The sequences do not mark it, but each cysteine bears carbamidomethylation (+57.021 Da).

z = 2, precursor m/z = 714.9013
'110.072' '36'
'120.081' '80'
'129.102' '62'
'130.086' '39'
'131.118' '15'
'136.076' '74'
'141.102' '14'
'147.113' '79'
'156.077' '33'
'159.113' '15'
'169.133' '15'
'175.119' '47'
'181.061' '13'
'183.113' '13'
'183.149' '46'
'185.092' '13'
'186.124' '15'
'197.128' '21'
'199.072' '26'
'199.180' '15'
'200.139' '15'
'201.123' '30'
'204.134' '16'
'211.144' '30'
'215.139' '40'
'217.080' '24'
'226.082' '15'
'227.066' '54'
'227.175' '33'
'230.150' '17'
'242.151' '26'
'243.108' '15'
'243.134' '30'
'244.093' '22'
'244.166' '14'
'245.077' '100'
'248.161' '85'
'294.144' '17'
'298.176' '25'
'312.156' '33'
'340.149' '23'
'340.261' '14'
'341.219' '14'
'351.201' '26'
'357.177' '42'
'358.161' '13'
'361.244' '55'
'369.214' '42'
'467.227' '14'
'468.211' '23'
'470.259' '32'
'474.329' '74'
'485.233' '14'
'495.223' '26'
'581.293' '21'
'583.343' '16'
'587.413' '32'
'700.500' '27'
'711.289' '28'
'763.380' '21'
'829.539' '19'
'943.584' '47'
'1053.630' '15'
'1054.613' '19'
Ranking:
#1 EDIQNEIILLTK (99%)
Theoretical neutral mass: 1427.7872 Da
Precursor error: +0.6 ppm
Share of listed intensity explained: 48%
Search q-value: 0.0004
Observed mass: 1427.788 Da
Fragment annotation:
'110.072' '36' = ?
'120.081' '80' = ?
'129.102' '62' = y1-H2O
'130.086' '39' = y1-NH3
'131.118' '15' = ?
'136.076' '74' = ?
'141.102' '14' = ?
'147.113' '79' = y1
'156.077' '33' = ?
'159.113' '15' = ?
'169.133' '15' = ?
'175.119' '47' = ?
'181.061' '13' = ?
'183.113' '13' = ?
'183.149' '46' = ?
'185.092' '13' = ?
'186.124' '15' = ?
'197.128' '21' = ?
'199.072' '26' = ?
'199.180' '15' = ?
'200.139' '15' = ?
'201.123' '30' = ?
'204.134' '16' = ?
'211.144' '30' = ?
'215.139' '40' = ?
'217.080' '24' = a2
'226.082' '15' = ?
'227.066' '54' = b2-H2O
'227.175' '33' = ?
'230.150' '17' = y2-H2O
'242.151' '26' = ?
'243.108' '15' = ?
'243.134' '30' = ?
'244.093' '22' = ?
'244.166' '14' = ?
'245.077' '100' = b2
'248.161' '85' = y2
'294.144' '17' = ?
'298.176' '25' = ?
'312.156' '33' = ?
'340.149' '23' = b3-H2O
'340.261' '14' = internal-IIL
'341.219' '14' = ?
'351.201' '26' = ?
'357.177' '42' = internal-DIQ
'358.161' '13' = b3
'361.244' '55' = y3
'369.214' '42' = ?
'467.227' '14' = ?
'468.211' '23' = b4-H2O
'470.259' '32' = internal-NEII
'474.329' '74' = y4
'485.233' '14' = internal-IQNE
'495.223' '26' = ?
'581.293' '21' = ?
'583.343' '16' = ?
'587.413' '32' = y5
'700.500' '27' = y6
'711.289' '28' = b6-H2O
'763.380' '21' = ?
'829.539' '19' = y7
'943.584' '47' = y8
'1053.630' '15' = y9-H2O
'1054.613' '19' = y9-NH3

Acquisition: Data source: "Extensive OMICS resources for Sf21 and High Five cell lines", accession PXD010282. Species in the dataset: Spodoptera frugiperda and Trichoplusia ni. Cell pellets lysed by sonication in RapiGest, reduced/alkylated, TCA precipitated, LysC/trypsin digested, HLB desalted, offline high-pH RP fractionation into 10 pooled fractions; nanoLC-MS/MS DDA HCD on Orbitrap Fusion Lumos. Conditions of this sample: strain: Sf21; material: cells; extract: tryptic peptides, high pH reversed-phase prefractionated; method: MaxQuant Andromeda peak list, HCD FTMS. For digestion, trypsin was used. Charge deconvolution was applied to those fragments whose charge was readable.